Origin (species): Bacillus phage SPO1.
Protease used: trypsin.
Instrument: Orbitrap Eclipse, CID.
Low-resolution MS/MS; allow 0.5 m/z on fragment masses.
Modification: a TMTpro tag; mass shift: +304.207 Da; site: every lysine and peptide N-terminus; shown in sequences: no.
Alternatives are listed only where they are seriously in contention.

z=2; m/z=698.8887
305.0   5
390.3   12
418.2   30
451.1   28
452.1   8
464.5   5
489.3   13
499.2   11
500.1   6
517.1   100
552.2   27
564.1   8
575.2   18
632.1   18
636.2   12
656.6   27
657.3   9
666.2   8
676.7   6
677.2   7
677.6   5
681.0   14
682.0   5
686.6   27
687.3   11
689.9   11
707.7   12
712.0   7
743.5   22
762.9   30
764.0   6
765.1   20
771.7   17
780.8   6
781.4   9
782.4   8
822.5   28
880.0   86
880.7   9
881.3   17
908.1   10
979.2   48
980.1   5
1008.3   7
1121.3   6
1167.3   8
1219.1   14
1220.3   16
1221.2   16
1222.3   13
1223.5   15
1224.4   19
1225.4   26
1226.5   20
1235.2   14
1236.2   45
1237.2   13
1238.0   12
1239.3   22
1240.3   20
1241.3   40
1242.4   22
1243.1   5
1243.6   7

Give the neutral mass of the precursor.
1395.763 Da = 2 × (m/z − 1.00728).

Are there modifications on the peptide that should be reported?
No reportable modification.

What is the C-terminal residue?
R (arginine).

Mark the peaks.
517.1 is y4, 632.1 is y5, 908.1 is y7, 979.2 is y8, 418.2 is b1, 489.3 is b2, 636.2 is b3, 765.1 is b4, 880.0 is b5, 1008.3 is b6, 1121.3 is b7, 499.2 is y4-H2O, 390.3 is a1, 689.9 is precursor-H2O²⁺, 980.1 is y8 iso1

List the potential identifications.
1) IAFEDQITR | 99%

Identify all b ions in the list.
b1, b2, b3, b4, b5, b6 and b7.

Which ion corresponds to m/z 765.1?
m/z 765.1 is identified as b4, representing the first 4 residues (IAFE), charge 1+.

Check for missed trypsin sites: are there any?
Missed sites: 0.

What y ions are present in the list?
y4, y5, y7 and y8.